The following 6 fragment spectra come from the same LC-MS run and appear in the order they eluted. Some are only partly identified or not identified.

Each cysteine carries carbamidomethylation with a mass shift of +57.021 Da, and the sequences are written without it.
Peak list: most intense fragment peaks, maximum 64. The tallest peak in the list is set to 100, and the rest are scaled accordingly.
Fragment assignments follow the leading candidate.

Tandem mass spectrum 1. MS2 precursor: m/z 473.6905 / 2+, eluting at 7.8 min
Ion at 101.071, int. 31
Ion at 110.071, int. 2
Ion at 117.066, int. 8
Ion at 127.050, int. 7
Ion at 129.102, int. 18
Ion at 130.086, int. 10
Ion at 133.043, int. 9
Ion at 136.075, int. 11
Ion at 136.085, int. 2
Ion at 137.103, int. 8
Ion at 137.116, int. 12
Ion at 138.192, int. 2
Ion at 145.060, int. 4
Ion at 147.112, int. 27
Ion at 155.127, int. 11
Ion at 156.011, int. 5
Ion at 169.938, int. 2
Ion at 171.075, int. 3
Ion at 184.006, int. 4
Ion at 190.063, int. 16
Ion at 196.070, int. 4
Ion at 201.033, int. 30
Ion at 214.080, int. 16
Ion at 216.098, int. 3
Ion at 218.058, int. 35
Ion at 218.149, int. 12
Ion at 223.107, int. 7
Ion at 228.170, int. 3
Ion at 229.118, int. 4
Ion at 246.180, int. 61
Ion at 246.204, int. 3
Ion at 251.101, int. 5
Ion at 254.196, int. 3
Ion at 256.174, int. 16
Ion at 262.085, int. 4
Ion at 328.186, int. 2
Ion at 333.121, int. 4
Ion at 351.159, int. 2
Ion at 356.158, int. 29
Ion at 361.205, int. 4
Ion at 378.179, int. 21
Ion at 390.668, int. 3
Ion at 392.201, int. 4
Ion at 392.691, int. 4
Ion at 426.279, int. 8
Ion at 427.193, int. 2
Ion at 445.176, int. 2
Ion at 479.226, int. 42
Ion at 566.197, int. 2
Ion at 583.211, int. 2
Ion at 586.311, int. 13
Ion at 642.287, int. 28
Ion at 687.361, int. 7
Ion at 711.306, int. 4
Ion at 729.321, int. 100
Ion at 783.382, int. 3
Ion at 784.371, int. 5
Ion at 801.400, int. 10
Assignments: y1 147.112, y2 218.149, y3 378.179, y4 479.226, y5 642.287, y6 729.321, y7^2+ 445.176, b2 218.058, y1-H2O 129.102, y1-NH3 130.086, y6-H2O 711.306, y6-H2O^2+ 356.158, a2 190.063, int(SY-CO) 223.107, int(SY) 251.101, int(TC) 262.085, int(TCA) 333.121, imm(C(cam)) 133.043, imm(Y) 136.075
Putative peptide: GCSYTCAK
Match confidence: 0.99
Monoisotopic mass: 945.3684 Da | Backbone bonds with an ion: 7 of 7 | Organism: Homo sapiens | Neutral mass: 945.366 Da

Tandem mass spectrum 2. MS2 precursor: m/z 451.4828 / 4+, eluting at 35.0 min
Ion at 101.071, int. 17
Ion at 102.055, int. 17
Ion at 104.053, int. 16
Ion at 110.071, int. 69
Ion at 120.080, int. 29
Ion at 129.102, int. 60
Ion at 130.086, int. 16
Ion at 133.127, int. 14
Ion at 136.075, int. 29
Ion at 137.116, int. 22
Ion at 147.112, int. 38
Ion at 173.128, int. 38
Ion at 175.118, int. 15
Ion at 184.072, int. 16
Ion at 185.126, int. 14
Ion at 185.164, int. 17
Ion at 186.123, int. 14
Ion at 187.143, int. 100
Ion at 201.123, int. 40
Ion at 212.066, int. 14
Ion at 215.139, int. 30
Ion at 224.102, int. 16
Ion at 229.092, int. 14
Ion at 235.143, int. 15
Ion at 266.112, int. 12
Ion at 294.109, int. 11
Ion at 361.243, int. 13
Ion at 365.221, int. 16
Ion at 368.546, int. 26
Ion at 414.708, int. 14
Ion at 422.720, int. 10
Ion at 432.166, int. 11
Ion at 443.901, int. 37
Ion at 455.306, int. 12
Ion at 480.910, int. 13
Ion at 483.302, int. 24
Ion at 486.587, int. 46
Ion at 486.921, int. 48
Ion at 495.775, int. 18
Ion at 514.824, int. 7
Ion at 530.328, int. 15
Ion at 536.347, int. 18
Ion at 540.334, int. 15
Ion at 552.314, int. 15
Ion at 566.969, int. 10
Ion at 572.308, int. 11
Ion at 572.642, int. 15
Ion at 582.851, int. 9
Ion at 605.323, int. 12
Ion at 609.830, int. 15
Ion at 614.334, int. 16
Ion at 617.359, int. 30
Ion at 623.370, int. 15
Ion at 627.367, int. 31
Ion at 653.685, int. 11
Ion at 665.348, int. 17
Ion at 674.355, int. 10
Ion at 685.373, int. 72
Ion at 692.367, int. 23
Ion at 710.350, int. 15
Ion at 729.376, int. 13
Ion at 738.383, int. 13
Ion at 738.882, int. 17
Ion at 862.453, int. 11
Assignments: y1 147.112, y3 361.243, y7 862.453, y8^2+ 495.775, y9^2+ 552.314, y9^3+ 368.546, y10^2+ 609.830, y12^2+ 738.383, b2 229.092, y1-H2O 129.102, y1-NH3 130.086, y7-H2O^2+ 422.720, y11-NH3^2+ 665.348, y12-H2O^2+ 729.376, b2-NH3 212.066, imm(Q) 101.071, imm(E) 102.055, y12^2+ isotope 738.882
Putative peptide: NNVEQDLKEKEDTIK
Match confidence: 0.99
Monoisotopic mass: 1801.9058 Da | Backbone bonds with an ion: 8 of 14 | Organism: Homo sapiens | Neutral mass: 1801.902 Da

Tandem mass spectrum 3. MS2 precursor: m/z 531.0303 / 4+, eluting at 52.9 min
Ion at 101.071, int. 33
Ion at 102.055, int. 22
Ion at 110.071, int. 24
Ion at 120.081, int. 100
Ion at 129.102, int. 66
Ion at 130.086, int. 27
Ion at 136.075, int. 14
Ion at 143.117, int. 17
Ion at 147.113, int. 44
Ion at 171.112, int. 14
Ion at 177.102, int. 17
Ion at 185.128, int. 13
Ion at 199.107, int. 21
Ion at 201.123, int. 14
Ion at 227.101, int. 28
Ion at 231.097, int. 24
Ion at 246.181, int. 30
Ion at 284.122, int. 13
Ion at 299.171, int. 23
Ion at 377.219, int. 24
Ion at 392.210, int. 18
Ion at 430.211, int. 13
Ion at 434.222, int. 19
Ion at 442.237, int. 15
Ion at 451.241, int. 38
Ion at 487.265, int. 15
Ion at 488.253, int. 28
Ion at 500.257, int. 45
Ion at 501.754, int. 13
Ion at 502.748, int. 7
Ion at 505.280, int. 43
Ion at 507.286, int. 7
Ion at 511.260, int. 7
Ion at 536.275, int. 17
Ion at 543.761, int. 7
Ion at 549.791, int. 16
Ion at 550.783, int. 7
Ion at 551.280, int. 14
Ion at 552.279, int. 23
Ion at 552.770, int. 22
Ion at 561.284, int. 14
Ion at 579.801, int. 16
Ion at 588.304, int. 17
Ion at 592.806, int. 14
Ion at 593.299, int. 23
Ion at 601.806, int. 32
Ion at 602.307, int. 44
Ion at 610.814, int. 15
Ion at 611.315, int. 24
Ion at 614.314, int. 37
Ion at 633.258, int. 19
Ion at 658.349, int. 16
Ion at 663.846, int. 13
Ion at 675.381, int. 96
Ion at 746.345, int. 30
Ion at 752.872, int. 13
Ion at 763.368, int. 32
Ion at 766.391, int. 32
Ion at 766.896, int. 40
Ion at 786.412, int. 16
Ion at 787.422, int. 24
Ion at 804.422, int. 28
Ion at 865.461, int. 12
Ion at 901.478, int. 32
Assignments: y1 147.113, y2 246.181, y3 377.219, y4 505.280, y6 675.381, y7 804.422, y8 901.478, y8^2+ 451.241, b6 763.368, b10^2+ 610.814, y1-H2O 129.102, y1-NH3 130.086, y4-H2O 487.265, y4-NH3 488.253, y6-NH3 658.349, y7-H2O 786.412, y8-H2O^2+ 442.237, b5-NH3 633.258, b6-NH3 746.345, b8-H2O^2+ 501.754, b9-H2O^2+ 551.280, b10-H2O^2+ 601.806, b10-NH3^2+ 602.307, a1 101.071, int(GL-CO) 143.117, int(GL) 171.112, int(TP) 199.107, int(VT) 201.123, int(PE) 227.101, int(PEG) 284.122, int(GLQ) 299.171, int(GLQM) 430.211, imm(E) 102.055, imm(Y) 136.075
Putative peptide: QSYRDLKEVTPEGLQMVK
Match confidence: 0.90
Monoisotopic mass: 2120.0936 Da | Backbone bonds with an ion: 8 of 17 | Organism: Homo sapiens | Neutral mass: 2120.092 Da

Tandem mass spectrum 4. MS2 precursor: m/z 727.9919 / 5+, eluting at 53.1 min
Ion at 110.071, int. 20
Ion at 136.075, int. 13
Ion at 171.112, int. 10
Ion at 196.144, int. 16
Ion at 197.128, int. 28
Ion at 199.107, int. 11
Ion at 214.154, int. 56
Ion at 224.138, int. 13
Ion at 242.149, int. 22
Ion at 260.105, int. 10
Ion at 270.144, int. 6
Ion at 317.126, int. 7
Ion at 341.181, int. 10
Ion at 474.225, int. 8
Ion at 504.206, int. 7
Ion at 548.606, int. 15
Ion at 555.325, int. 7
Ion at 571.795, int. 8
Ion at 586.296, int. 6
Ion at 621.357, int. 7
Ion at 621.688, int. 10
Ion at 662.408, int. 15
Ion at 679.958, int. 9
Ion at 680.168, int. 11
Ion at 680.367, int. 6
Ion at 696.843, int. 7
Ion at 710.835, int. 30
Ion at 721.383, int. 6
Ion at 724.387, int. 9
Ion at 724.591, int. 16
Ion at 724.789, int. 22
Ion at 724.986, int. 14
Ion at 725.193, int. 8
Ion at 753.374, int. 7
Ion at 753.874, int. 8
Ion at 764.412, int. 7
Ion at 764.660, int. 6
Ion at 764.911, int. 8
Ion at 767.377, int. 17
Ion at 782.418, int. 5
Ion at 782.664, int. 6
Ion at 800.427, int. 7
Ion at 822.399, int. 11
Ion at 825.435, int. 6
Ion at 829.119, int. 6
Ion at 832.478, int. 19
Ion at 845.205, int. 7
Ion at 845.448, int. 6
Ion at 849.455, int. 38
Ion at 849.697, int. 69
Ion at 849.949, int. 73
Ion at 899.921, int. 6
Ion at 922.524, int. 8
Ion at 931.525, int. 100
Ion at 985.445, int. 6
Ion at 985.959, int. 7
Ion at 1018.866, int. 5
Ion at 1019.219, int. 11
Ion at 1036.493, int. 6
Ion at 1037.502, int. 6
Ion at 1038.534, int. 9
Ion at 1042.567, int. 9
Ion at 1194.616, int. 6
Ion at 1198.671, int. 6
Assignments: y12^2+ 662.408, y15^2+ 832.478, y15^3+ 555.325, y17^2+ 931.525, y17^3+ 621.357, y28^3+ 1018.866, y29^3+ 1042.567, b2 242.149, y17-H2O^2+ 922.524, b2-H2O 224.138, b14-NH3^2+ 696.843, b15-H2O^2+ 753.874, b16-H2O^2+ 822.399, a2 214.154, precursor-H2O^5+ 724.387, precursor-NH3^5+ 724.591, int(PTA) 270.144, int(PDK) 341.181, imm(H) 110.071, y17^3+ isotope 621.688, precursor-NH3^5+ isotope 724.789, precursor-NH3^5+ 2nd isotope 724.986, precursor-NH3^5+ 3rd isotope 725.193
Putative peptide: QLPTAAPDKTEVTGDHIPTPQDLPQRKPSLVASK
Match confidence: 0.60
Alternatives: something unlisted, probability 0.40
Neutral mass: 3634.923 Da

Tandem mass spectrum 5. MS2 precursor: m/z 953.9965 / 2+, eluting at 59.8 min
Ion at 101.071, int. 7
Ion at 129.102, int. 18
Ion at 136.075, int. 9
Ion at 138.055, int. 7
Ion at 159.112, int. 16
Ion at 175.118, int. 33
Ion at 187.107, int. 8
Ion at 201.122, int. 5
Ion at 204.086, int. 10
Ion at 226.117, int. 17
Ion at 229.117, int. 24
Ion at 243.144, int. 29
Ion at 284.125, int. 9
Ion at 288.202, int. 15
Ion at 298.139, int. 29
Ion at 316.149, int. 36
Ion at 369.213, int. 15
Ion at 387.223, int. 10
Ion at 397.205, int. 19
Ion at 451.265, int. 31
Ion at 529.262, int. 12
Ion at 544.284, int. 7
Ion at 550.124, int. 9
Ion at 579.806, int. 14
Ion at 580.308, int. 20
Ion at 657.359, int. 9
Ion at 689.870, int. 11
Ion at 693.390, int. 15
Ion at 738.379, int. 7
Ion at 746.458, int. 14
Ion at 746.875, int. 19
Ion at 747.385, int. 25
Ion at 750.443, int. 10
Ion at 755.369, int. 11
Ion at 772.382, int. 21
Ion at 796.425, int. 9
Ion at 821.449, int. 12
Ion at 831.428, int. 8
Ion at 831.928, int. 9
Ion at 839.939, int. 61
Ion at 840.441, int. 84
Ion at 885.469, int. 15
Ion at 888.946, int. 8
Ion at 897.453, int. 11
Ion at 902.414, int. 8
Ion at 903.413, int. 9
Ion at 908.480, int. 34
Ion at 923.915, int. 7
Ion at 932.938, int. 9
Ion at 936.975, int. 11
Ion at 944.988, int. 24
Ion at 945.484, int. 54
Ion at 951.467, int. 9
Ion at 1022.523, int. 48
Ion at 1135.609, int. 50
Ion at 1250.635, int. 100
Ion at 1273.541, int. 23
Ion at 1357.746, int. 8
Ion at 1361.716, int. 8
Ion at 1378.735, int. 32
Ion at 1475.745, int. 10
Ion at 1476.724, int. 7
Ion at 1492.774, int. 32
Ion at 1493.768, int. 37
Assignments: y1 175.118, y2 288.202, y3 451.265, y4 580.308, y5 693.390, y6 821.449, y7 908.480, y8 1022.523, y9 1135.609, y10 1250.635, y11 1378.735, y11^2+ 689.870, y12 1492.774, y13^2+ 796.425, y14^2+ 839.939, y15^2+ 897.453, b2 229.117, b3 316.149, b5 529.262, b6 657.359, b7 772.382, b8 885.469, y12-NH3 1475.745, y12-NH3^2+ 738.379, y14-NH3^2+ 831.428, y15-NH3^2+ 888.946, b3-H2O 298.139, b4-H2O 397.205, a2 201.122, precursor-H2O^2+ 944.988, precursor-NH3^2+ 945.484, int(SV-CO) 159.112, int(SV) 187.107, int(NK) 243.144, imm(Q) 101.071, imm(Y) 136.075, y14-NH3^2+ isotope 831.928, y14^2+ isotope 840.441, y12 isotope 1493.768
Putative peptide: LDSVNKDLNSQLEYLR
Match confidence: 0.99
Monoisotopic mass: 1905.9796 Da | Backbone bonds with an ion: 15 of 15 | Organism: Homo sapiens | Neutral mass: 1905.978 Da

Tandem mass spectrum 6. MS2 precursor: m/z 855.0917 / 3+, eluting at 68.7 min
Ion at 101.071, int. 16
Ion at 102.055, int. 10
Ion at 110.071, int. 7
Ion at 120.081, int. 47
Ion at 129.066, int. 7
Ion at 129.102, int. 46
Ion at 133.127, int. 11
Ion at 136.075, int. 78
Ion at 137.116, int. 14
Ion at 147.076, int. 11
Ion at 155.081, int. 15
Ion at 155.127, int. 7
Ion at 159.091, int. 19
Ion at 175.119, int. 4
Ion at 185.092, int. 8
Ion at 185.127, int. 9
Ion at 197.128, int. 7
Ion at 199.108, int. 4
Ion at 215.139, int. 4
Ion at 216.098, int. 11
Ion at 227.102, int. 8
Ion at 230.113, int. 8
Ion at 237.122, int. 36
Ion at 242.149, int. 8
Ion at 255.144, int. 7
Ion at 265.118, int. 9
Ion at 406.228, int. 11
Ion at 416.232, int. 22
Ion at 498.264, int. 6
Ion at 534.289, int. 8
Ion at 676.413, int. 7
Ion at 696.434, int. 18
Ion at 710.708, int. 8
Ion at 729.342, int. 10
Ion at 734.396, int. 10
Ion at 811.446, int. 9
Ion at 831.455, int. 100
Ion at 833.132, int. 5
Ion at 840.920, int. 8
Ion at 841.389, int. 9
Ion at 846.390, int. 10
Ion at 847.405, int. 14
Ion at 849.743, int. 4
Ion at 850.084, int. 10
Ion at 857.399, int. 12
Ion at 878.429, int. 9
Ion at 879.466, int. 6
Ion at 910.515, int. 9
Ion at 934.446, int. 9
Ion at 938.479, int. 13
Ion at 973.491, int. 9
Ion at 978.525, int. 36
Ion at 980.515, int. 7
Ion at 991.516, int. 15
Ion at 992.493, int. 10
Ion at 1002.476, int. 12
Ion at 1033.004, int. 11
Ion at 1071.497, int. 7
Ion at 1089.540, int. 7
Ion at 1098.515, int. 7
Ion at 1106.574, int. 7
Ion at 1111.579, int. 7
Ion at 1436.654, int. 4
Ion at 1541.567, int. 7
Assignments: y4 406.228, y5 534.289, y7 734.396, y8 831.455, y8^2+ 416.232, y9 978.525, y10 1106.574, b4 498.264, b8 878.429, b9 991.516, b13^2+ 729.342, y1-H2O 129.102, y10-NH3 1089.540, b2-H2O 255.144, b9-H2O 973.491, int(GP) 155.081, int(PS) 185.092, int(TP) 199.108, int(QS) 216.098, int(PE) 227.102, int(TQ) 230.113, int(LQ) 242.149, imm(Q) 101.071, imm(E) 102.055, imm(F) 120.081, imm(Y) 136.075
Putative peptide: [+43.0058]-KTPQGPPEIYSDTQFPSLQSTAK
Match confidence: 0.90
Monoisotopic mass: 2562.2602 Da | Backbone bonds with an ion: 9 of 22 | Organism: Homo sapiens | Neutral mass: 2562.253 Da

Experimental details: Derived from Homo sapiens. Peptides were produced with trypsin as the protease. Dissociation method: HCD.